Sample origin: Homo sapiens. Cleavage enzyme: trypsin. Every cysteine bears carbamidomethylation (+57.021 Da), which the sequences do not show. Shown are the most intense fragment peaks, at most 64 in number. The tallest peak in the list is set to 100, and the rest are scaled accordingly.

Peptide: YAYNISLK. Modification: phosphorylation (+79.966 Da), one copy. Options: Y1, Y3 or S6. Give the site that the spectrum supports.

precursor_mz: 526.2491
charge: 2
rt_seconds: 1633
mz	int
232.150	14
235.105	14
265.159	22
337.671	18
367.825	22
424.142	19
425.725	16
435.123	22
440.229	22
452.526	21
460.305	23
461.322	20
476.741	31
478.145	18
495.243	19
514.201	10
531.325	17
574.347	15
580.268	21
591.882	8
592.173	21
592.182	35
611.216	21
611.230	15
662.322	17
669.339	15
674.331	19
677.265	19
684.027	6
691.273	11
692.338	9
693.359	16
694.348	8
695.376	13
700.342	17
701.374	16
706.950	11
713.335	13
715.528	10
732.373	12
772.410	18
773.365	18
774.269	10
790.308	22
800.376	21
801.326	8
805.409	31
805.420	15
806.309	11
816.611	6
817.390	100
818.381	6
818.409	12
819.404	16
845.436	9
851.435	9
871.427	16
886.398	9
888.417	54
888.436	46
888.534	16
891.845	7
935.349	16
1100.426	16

The site is Y3: YAY(ph)NISLK. The assignment to Y3 agrees with b2+ at 235.105, y6+ at 817.390 and y7+ at 888.417, while the assignment to Y1 does not. Y3 fits y4+ at 460.305, b3+ at 478.145 and b4+ at 592.182; the alternative, S6, fails to.

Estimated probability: 0.99
Fragment matches:
m/z 460.305: y4+
m/z 574.347: y5+
m/z 817.390: y6+
m/z 888.417: y7+
m/z 235.105: b2+
m/z 478.145: b3+
m/z 592.182: b4+
m/z 774.269: b6-H2O+